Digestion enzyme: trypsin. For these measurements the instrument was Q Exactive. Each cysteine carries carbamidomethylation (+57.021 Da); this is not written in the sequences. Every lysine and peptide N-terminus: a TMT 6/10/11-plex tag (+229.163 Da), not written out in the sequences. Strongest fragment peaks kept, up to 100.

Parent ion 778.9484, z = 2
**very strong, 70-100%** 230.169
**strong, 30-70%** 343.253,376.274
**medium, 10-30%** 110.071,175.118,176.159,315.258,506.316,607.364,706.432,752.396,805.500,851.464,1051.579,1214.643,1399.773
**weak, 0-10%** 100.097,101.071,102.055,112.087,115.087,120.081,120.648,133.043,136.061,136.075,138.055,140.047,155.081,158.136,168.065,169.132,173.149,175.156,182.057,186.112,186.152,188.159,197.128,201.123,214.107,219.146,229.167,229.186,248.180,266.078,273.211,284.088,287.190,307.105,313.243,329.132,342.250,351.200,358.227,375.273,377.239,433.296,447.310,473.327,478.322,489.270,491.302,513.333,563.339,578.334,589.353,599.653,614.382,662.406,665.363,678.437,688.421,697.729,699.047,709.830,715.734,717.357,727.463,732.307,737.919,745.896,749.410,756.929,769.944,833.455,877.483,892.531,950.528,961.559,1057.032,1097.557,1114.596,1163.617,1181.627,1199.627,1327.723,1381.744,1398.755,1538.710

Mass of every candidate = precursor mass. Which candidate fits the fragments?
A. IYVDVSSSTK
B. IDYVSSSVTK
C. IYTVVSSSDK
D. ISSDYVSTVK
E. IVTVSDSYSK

IYTVVSSSDK, candidate C. Looking at matched b and y ions, we get 6 for A, 4 for B, 16 for C, 4 for D and 4 for E.

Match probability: 99%
Fragment assignments: [(136.075, "Y immonium"), (201.123, "internal TV"), (230.169, "cleaved tag"), (315.258, "a1"), (343.253, "b1"), (376.274, "y1"), (478.322, "a2"), (491.302, "y2"), (506.316, "b2"), (578.334, "y3"), (589.353, "b3-H2O"), (607.364, "b3"), (665.363, "y4"), (678.437, "a4"), (688.421, "b4-H2O"), (706.432, "b4"), (752.396, "y5"), (769.944, "prec-H2O²⁺"), (805.500, "b5"), (833.455, "y6-H2O"), (851.464, "y6"), (892.531, "b6"), (950.528, "y7"), (961.559, "b7-H2O"), (1051.579, "y8"), (1163.617, "b9-H2O"), (1181.627, "b9"), (1214.643, "y9")]